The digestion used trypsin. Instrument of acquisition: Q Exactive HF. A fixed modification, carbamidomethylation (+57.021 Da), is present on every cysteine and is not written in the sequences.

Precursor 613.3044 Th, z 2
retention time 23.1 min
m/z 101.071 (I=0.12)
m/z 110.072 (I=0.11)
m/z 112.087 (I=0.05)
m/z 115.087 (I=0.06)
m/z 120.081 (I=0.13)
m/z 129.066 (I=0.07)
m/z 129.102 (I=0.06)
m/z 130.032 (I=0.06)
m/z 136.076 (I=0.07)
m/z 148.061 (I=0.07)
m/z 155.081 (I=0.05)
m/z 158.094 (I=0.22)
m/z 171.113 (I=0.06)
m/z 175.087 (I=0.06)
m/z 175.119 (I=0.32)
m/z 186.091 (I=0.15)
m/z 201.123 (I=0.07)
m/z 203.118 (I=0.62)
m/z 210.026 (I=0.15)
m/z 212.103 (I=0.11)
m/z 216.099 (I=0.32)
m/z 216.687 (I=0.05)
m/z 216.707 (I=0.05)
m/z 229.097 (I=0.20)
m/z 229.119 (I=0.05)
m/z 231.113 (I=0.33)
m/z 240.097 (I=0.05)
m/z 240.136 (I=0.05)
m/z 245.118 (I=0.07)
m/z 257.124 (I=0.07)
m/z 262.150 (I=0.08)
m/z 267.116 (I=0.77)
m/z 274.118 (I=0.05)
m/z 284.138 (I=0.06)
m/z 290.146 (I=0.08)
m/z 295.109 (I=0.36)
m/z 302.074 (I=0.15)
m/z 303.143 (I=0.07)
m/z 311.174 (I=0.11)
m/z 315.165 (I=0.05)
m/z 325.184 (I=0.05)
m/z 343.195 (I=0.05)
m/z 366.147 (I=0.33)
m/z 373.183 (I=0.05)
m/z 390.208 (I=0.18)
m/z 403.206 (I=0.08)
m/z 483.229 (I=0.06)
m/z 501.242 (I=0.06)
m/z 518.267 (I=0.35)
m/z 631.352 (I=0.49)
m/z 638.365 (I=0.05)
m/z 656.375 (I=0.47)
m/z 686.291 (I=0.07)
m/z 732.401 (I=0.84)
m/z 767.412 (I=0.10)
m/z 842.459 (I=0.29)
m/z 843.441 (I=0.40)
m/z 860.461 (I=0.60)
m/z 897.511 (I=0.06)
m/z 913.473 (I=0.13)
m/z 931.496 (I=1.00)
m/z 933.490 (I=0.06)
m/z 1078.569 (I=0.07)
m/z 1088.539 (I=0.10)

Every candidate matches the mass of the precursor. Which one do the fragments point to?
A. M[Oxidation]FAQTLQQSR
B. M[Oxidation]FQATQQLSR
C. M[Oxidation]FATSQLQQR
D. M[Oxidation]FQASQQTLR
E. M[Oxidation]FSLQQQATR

A, M[Oxidation]FAQTLQQSR.

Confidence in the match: confident, 99%
Labelled peaks:
  101.071 immonium Q
  112.087 immonium R-NH3
  120.081 immonium F
  158.094 y1-NH3
  175.119 y1
  216.099 internal QS
  231.113 b2-CH4SO
  257.124 internal QQ
  262.150 y2
  267.116 a2
  295.109 b2
  325.184 internal QTL-H2O
  343.195 internal QTL
  366.147 b3
  373.183 y3-NH3
  390.208 y3
  501.242 y4-NH3
  518.267 y4
  631.352 y5
  732.401 y6
  843.441 y7-NH3
  860.461 y7
  931.496 y8
  1078.569 y9